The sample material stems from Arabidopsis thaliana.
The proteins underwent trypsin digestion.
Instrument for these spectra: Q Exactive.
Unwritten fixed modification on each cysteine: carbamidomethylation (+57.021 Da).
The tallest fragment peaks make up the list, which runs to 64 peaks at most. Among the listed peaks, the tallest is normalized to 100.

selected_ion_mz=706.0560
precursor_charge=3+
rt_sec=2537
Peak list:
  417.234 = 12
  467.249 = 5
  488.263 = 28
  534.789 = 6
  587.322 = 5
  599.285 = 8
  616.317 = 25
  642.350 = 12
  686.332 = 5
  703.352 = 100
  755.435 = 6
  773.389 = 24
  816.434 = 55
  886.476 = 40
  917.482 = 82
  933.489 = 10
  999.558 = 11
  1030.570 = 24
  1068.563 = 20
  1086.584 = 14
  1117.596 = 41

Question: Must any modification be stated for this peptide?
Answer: The answer is no.

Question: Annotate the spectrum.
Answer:
616.317: y5+
703.352: y6+
816.434: y7+
917.482: y8+
1030.570: y9+
1117.596: y10+
488.263: b4+
587.322: b5+
773.389: b7+
886.476: b8+
999.558: b9+
1086.584: b10+
599.285: y5-NH3+
686.332: y6-NH3+
1068.563: b10-H2O+
534.789: b10-H2O++
642.350: b12-NH3++

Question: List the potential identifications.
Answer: MLKDVGELLSLTLSQAQNR
Reliability: 0.99
Could also be: none in contention

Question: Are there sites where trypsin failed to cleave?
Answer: Yes: after K3 (1 in all).

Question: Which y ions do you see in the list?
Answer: y5, y6, y7, y8, y9 and y10.

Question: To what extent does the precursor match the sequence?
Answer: Calc. m/z 706.0525, error +4.9 ppm.